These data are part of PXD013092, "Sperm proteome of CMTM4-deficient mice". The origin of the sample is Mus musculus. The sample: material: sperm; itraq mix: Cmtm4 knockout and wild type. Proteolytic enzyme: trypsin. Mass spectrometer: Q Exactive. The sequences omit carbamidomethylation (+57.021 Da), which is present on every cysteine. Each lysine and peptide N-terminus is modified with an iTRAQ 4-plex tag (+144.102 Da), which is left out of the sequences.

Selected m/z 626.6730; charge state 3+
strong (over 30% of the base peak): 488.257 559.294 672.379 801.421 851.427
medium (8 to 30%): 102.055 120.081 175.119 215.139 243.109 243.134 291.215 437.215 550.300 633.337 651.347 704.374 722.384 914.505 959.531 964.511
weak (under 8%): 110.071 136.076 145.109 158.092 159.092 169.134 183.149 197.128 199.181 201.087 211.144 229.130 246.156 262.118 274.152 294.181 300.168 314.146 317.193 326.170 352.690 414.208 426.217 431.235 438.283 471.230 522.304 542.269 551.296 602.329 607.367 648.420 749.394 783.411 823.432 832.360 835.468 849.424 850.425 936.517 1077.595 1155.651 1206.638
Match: EYLTAEILELAGNAAR
Estimated confidence: very strong
Other candidates: none close
Formula: C80[13C]3H136N21[15N]O27
Calculated monoisotopic mass: 1877.0016 Da
Precursor error: -2.4 ppm
Share of listed intensity explained: 80%
Bonds covered: 15 of 15
Measured neutral mass: 1876.997 Da
Order not shown by the fragments: none
Annotated peaks: y1 175.119, y2 246.156, y3 317.193, y4 431.235, y5 488.257, y6 559.294, y7 672.379, y8 801.421, y9 914.505, b1 274.152, b2 437.215, b3 550.300, b4 651.347, b5 722.384, b6 851.427, b7 964.511, b8 1077.595, b9 1206.638, y1-NH3 158.092, y2-NH3 229.130, y3-NH3 300.168, y4-NH3 414.208, y5-NH3 471.230, y6-NH3 542.269, y8-H2O 783.411, b4-H2O 633.337, b5-H2O 704.374, a3 522.304, a6 823.432, a7 936.517, internal-LT-H2O 197.128, internal-AE 201.087, internal-LT 215.139, internal-AGN 243.109, internal-EI 243.134, internal-AGNA 314.146, immonium E 102.055, immonium Y 136.076, tag ion 145.109